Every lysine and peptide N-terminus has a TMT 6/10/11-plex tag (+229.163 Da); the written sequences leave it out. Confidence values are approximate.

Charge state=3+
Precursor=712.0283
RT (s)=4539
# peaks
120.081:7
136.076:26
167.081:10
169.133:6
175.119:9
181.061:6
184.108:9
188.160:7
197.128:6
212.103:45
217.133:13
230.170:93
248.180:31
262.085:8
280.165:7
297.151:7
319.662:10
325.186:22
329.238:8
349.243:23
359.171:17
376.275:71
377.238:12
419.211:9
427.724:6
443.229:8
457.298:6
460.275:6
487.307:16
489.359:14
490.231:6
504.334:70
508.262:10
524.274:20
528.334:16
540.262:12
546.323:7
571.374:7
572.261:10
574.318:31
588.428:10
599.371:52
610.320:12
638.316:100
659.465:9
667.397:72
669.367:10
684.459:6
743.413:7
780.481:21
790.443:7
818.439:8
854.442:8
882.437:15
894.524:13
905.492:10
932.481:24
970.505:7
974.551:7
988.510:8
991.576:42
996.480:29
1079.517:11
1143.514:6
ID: FM[Oxidation]NPFNM[Oxidation]PNLYQK - high, 99%
Mods: oxidation on M2 and oxidation on M7
Chemical formula: C92[13C]8H150N20[15N]2O25S2
Monoisotopic mass: 2133.0793 Da
Explained intensity: 70%
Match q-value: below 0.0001
Residues whose order the peaks leave open: P4-F5
Assignments:
y1 376.28
y2 504.33
y3 667.40
y4 780.48
y5 894.52
y6 991.58
b1 377.24
b2 524.27
b3 638.32
b5 882.44
b6 996.48
b7 1143.51
y2-NH3 487.31
y6-NH3 974.55
b2-CH4SO 460.28
b3-CH4SO 574.32
b5-CH4SO 818.44
b6-CH4SO 932.48
b7-CH4SO 1079.52
a1 349.24
a3 610.32
a5 854.44
NP-CO internal 184.11
NP internal 212.10
M[Oxidation]N internal 262.09
PNL internal 325.19
NPF internal 359.17
immonium F 120.08
immonium Y 136.08
intact tag 230.17
Likely interfering peptide: DLAVDSASPVYQAVIK, charge 3, m/z 712.08; its peaks: y2 489.36, y3 588.43, y4 659.47, b5 743.41, b8 988.51

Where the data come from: The sample derives from Equus caballus. Recorded for this sample: strain: Warmblood; material: gluteus medius muscle; mixed groups: myofibrillar myopathy and control horses in one TMT10 set; extract: RIPA buffer protein extract, tryptic peptides. Proteins were cut into peptides with trypsin. The experiment used Q Exactive HF as its mass spectrometer.